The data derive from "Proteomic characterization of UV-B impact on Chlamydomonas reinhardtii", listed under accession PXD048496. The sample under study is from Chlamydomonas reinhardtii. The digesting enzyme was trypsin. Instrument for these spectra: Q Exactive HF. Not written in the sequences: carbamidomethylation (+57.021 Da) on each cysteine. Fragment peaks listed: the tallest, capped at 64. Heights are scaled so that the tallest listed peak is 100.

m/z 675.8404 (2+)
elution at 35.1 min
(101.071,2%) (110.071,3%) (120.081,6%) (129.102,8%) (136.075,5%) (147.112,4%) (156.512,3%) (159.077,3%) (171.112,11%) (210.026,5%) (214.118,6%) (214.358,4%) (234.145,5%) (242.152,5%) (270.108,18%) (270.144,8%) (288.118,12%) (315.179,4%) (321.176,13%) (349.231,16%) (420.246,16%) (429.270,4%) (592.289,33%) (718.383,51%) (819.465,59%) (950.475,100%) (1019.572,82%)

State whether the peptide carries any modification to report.
Modifications to report: none.

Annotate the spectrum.
129.102 → y1-H2O
147.112 → y1
159.077 → a2
234.145 → y2
270.108 → b3-H2O
288.118 → b3
321.176 → y3
420.246 → y4
592.289 → y6
950.475 → y10

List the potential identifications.
DATLSSLAGDVSSK, near certain, 99%